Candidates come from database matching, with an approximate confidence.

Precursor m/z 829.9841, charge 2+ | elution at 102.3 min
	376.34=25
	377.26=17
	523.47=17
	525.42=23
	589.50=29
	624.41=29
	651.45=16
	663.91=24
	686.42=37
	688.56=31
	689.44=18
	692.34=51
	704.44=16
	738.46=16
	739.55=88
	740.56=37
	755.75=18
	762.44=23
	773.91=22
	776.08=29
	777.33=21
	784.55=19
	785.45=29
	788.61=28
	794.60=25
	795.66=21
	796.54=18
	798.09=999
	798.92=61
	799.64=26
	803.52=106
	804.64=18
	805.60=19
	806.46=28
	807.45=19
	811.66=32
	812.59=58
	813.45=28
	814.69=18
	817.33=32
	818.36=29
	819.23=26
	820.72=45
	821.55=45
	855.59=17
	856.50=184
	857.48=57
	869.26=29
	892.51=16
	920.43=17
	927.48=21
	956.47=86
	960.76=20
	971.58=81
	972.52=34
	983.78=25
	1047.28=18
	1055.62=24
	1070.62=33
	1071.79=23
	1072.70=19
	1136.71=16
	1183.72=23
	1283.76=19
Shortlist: {"(tmt)-M(ox)VLVN(deam)AVYFK(tmt)": "99%"}
PTMs: a TMT 6/10/11-plex tag on the N-terminus, oxidation on M1, deamidation on N5 and a TMT 6/10/11-plex tag on K10 | Chemical formula: C73[13C]8H129N13[15N]2O19S | Calculated monoisotopic mass: 1657.9519 Da | Precursor error: +1.1 ppm | Explained intensity: 24% | Bonds covered: 6 of 9 | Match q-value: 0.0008 | Order not shown by the fragments: M1-V2, A6-V7, Y8-F9
Assigned peaks:
  376.34 y_1
  589.50 b_3
  686.42 y_3
  688.56 b_4
  689.44 b_4 13C
  803.52 b_5
  804.64 b_5 13C
  856.50 y_5
  956.47 b_7-17
  971.58 y_6
  972.52 y_6 13C
  1070.62 y_7
  1071.79 y_7 13C
  1183.72 y_8
  1283.76 b_9

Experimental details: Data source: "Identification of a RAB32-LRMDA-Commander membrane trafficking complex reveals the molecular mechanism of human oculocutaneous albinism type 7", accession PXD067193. The specimen is from Homo sapiens. The sample: material: GFP-trap pulldown from cultured cells; treatment: GFP-trap pull-down; method: TMT 10plex, high-pH fractionated, SPS-MS3, Proteome Discoverer result file. Proteolysis: trypsin. Fragmentation type: CID. MS2 resolution: low (0.5 m/z tolerance).